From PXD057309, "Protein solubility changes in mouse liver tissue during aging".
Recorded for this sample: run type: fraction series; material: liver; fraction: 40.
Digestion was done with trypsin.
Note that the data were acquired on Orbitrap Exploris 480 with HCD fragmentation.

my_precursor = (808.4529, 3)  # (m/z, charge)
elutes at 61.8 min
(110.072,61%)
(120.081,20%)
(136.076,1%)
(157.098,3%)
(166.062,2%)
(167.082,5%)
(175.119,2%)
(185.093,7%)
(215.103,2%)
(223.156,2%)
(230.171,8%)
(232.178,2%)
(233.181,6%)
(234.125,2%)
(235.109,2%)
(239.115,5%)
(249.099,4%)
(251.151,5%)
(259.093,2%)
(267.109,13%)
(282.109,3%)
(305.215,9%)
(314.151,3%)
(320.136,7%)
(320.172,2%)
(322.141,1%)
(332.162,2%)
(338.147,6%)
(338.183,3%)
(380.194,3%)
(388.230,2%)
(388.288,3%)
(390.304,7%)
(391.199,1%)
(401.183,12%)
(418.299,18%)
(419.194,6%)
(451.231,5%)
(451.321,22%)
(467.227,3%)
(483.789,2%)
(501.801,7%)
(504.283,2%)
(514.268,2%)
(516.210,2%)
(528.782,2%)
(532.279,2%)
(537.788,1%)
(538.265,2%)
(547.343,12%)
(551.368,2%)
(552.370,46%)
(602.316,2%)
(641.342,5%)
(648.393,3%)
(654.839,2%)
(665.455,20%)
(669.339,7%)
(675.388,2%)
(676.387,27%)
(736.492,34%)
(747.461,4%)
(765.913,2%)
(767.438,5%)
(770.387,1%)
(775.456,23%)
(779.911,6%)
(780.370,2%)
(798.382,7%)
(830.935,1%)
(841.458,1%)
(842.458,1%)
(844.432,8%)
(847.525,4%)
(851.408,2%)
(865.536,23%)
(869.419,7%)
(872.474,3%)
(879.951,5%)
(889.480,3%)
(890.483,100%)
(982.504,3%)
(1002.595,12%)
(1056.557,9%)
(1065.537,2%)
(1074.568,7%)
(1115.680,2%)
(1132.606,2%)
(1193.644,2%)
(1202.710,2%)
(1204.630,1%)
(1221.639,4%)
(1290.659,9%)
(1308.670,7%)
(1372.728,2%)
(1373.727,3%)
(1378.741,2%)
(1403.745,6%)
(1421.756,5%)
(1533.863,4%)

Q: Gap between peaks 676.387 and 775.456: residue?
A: The residue mass of valine (V) is 99.068, which matches the gap of 99.069.

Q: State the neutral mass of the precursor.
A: M = (m/z − 1.00728) × 3 = 2422.337 Da.

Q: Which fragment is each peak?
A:
890.483: b_5
110.072: imm H
552.370: y_2
736.492: y_4
676.387: b_3
775.456: b_4
865.536: y_5
451.321: y_1
665.455: y_3
120.081: imm F
418.299: b_1
267.109: internal HE
1002.595: y_6
547.343: b_2
305.215: intact tag
1056.557: b_7-H2O
1290.659: b_9-H2O
844.432: b_12 2+
501.801: y_6 2+
185.093: internal PS
1074.568: b_7
1308.670: b_9
390.304: a_1
669.339: internal PSFSLH
320.136: internal HEA-H2O
779.911: b_11 2+
419.194: internal PSFS
1403.745: b_10-H2O
338.147: internal HEA
451.231: internal LHEA
767.438: y_11 2+
879.951: b_13 2+
1421.756: b_10
239.115: internal HE-CO
167.082: internal PS-H2O
251.151: internal LH
847.525: y_5-H2O
249.099: internal HE-H2O
1221.639: b_8
747.461: a_4
1533.863: y_11
338.183: internal SLH
872.474: b_5-H2O
314.151: internal PSF-H2O
467.227: internal SLHE
648.393: a_3
380.194: internal LHE
157.098: internal PS-CO
532.279: internal PSFSL
215.103: internal VD
1202.710: y_8
1193.644: a_8
259.093: internal EE
223.156: internal LH-CO
1115.680: y_7
235.109: internal SF
675.388: y_9 2+
332.162: internal PSF
320.172: internal SLH-H2O
322.141: internal SFS

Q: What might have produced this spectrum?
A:
- (tmtpro)-IEEVDPSFSLHEAITK(tmtpro), high, 99%